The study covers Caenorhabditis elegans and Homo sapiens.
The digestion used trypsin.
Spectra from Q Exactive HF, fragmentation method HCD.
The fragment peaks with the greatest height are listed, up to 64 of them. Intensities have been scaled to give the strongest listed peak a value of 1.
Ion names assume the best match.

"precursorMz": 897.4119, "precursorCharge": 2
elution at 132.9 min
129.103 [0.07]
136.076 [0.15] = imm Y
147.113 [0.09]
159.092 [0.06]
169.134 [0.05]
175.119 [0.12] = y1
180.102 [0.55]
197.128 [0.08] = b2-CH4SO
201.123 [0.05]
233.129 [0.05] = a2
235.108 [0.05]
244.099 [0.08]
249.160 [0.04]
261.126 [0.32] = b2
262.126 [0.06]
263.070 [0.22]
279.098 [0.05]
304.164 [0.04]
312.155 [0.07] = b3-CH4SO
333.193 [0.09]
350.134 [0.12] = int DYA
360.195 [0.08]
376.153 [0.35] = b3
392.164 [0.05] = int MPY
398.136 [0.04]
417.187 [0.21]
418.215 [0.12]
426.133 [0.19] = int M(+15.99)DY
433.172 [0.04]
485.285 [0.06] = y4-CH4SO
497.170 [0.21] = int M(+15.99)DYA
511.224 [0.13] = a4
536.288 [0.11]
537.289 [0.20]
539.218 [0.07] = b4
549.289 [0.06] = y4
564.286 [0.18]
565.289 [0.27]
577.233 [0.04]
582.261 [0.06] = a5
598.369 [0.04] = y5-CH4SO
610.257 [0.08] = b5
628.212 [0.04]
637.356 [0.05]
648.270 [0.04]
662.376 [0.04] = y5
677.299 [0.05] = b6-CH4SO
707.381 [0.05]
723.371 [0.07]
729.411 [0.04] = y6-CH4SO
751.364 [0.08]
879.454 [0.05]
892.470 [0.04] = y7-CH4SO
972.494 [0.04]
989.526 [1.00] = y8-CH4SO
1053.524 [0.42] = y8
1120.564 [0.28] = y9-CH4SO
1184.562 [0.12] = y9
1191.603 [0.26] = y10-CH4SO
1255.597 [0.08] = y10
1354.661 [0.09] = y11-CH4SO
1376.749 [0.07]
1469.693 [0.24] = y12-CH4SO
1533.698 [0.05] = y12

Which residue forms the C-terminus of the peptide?
It is arginine (R).

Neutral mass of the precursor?
Evaluating 2 × (m/z − 1.00728) gives 1792.809 Da.

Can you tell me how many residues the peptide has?
14 residues in total.

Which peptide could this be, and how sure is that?
IM(+15.99)DYAMPYMIQVM(+15.99)R
Confidence: 0.95

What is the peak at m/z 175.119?
m/z 175.119 is assigned as y1, that is, the last residue (R), charge 1+.

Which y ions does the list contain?
y1, y4, y5, y8, y9, y10 and y12.

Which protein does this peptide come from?
Probable clathrin heavy chain 1 (chc-1, P34574, Caenorhabditis elegans), residues 1593 to 1606.